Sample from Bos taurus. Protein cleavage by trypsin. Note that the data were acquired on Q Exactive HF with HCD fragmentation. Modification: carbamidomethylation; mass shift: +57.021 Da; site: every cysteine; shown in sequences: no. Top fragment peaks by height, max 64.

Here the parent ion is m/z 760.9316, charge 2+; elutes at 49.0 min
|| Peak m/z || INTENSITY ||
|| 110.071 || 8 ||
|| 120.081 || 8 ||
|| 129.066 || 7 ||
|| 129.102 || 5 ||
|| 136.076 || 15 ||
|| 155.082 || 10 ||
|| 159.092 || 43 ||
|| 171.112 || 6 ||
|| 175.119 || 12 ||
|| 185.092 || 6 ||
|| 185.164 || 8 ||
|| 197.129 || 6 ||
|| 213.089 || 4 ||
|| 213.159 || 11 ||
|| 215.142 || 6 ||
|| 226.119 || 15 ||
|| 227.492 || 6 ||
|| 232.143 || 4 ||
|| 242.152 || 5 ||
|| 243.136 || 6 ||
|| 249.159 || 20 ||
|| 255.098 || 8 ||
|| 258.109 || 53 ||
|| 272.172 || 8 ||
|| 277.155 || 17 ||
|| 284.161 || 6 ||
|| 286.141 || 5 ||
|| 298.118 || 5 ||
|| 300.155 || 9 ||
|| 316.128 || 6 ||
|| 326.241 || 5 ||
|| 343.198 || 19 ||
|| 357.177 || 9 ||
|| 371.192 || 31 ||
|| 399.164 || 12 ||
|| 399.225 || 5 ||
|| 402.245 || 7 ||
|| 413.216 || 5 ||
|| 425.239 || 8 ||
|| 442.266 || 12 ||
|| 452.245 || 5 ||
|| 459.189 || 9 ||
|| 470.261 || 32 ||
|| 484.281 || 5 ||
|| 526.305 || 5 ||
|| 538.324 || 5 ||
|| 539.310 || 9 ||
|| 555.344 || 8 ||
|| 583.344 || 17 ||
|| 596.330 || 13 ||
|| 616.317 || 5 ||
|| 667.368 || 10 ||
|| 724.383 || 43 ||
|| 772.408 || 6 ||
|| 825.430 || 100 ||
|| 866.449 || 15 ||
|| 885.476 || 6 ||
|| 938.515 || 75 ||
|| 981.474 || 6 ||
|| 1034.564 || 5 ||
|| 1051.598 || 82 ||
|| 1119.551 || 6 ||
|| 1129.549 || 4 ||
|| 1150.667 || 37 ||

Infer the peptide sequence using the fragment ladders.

The 2+ precursor at m/z 760.9316 corresponds to a neutral mass of 1519.849 Da.

y-ion ladder, read starting at the C-terminus, from H2O plus a proton (19.018):
y1 175.119: +156.101 = R
y2 232.143: +57.024 = G
y4 402.245: +170.102 = a gap, perhaps A + V, or G + L/I
y5 539.310: +137.065 = H
y6 596.330: +57.020 = G
y7 667.368: +71.038 = A
y8 724.383: +57.015 = G
y9 825.430: +101.047 = T
y10 938.515: +113.085 = L/I
y11 1051.598: +113.083 = L/I
y12 1150.667: +99.069 = V
Interval from the last y ion to the full peptide (MH+): 370.19 = a stretch of undetermined residues

We read the b series from the N-terminus, starting from a proton (1.007):
b? 129.066: +128.059 = a gap, perhaps Q, or A + G
b? 258.109: +129.043 = E
b? 371.192: +113.083 = L/I
b? 470.261: +99.069 = V
b? 583.344: +113.083 = L/I

That gives [128.059]ELVLLTGAGH[170.102]GR; these steps do not settle the rest. Leu and Ile weigh the same, so both are written L.

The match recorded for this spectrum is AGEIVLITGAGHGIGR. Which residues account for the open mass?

The gap of 128.059 is AG, calculated 128.059.
The gap of 170.102 is GI, calculated 170.106.
Its calculated mass is 1519.847 Da, and the precursor gives 1519.849.

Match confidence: 0.99
Explained peaks: 110.071 [H immonium], 129.066 [b2], 171.112 [int(GI)], 175.119 [y1], 185.164 [int(IV-CO)], 213.159 [int(IV)], 232.143 [y2], 258.109 [b3], 300.155 [int(GEI)], 326.241 [int(IVL)], 343.198 [a4], 371.192 [b4], 399.225 [int(GEIV)], 402.245 [y4], 413.216 [y9^2+], 442.266 [a5], 452.245 [b5-H2O], 470.261 [b5], 526.305 [y11^2+], 539.310 [y5], 583.344 [b6], 596.330 [y6], 667.368 [y7], 724.383 [y8], 825.430 [y9], 938.515 [y10], 1034.564 [y11-NH3], 1051.598 [y11], 1150.667 [y12]